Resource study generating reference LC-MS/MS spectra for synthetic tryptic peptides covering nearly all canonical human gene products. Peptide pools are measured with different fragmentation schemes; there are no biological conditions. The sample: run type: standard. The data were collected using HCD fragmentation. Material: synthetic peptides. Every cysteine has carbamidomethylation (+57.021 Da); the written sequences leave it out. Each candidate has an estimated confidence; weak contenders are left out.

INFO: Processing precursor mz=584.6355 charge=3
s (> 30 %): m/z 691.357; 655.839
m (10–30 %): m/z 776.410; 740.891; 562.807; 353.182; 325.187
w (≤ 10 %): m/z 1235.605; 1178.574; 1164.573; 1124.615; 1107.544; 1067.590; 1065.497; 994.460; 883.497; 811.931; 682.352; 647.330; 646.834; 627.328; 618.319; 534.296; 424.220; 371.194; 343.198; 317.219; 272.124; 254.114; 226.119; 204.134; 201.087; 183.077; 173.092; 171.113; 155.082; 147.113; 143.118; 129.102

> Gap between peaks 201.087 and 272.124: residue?
The separation is 71.037, consistent with alanine (A) at residue mass 71.037.

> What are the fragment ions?
| m/z | ion |
|---|---|
| 147.113 | y1+ |
| 204.134 | y2+ |
| 317.219 | y3+ |
| 883.497 | y8+ |
| 1067.590 | y10+ |
| 534.296 | y10++ |
| 1124.615 | y11+ |
| 562.807 | y11++ |
| 627.328 | y12++ |
| 655.839 | y13++ |
| 691.357 | y14++ |
| 740.891 | y15++ |
| 776.410 | y16++ |
| 811.931 | y17++ |
| 201.087 | b2+ |
| 272.124 | b3+ |
| 371.194 | b4+ |
| 129.102 | y1-H2O+ |
| 618.319 | y12-H2O++ |
| 646.834 | y13-H2O++ |
| 647.330 | y13-NH3++ |
| 682.352 | y14-H2O++ |
| 183.077 | b2-H2O+ |
| 254.114 | b3-H2O+ |
| 353.182 | b4-H2O+ |
| 424.220 | b5-H2O+ |
| 173.092 | a2+ |
| 343.198 | a4+ |
| 143.118 | internal AV-CO |
| 155.082 | internal GP |
| 171.113 | internal AV |

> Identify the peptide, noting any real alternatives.
* EAAVAGEGPSPRSPELGK	99%

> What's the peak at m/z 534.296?
The annotation at m/z 534.296 is y10++, which stands for the last 10 residues (PSPRSPELGK), charge 2+.

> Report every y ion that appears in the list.
y1, y2, y3, y8, y10, y11, y12, y13, y14, y15, y16 and y17.

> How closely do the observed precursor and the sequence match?
From the calculated m/z, 584.6356, an error of -0.2 ppm follows.